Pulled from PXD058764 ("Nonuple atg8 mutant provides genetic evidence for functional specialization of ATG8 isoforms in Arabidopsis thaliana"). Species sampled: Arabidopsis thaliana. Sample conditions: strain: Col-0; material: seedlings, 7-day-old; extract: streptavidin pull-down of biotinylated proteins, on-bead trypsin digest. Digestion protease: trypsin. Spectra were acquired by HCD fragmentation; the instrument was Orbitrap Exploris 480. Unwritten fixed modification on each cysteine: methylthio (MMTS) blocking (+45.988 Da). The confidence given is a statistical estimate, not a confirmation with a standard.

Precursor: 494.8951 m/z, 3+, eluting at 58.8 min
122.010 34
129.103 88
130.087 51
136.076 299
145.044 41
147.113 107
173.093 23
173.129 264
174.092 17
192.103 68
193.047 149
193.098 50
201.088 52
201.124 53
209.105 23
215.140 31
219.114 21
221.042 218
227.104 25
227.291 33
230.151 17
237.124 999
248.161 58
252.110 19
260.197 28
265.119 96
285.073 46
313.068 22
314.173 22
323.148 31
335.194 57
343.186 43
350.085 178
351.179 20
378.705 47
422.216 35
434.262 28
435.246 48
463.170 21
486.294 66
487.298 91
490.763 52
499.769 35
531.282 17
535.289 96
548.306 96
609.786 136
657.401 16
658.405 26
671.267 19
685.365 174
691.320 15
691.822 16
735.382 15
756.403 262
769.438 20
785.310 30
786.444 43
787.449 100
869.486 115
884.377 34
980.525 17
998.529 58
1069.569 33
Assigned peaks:
- 147.113: y1
- 248.161: y2
- 335.194: y3
- 434.262: y4
- 548.306: y5
- 685.365: y6
- 343.186: y6(2+)
- 756.403: y7
- 378.705: y7(2+)
- 869.486: y8
- 435.246: y8(2+)
- 998.529: y9
- 499.769: y9(2+)
- 1069.569: y10
- 535.289: y10(2+)
- 609.786: y11(2+)
- 691.320: y12(2+)
- 265.119: b2
- 129.103: y1-H2O
- 130.087: y1-NH3
- 230.151: y2-H2O
- 531.282: y5-NH3
- 980.525: y9-H2O
- 490.763: y9-H2O(2+)
- 237.124: a2
- 173.093: internal AE-CO
- 193.047: internal CA-CO
- 201.088: internal AE
- 209.105: internal AH
- 221.042: internal CA
- 252.110: internal HN
- 285.073: internal YC-CO
- 313.068: internal YC
- 314.173: internal AEI
- 323.148: internal AHN
- 350.085: internal CAE
- 351.179: internal HNV
- 422.216: internal AHNV
- 463.170: internal CAEI
- 136.076: immonium Y
- 691.822: y12(2+) iso1
Rank 1: TYCAEIAHNVSTK [confident]
Modified residues: only the fixed ones
Molecular formula: C62H99N17O21S2
Calculated mass: 1481.6643 Da
Precursor mass error: -0.5 ppm
Backbone bonds with an ion: 12 of 12
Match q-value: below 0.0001
Order taken from the database: none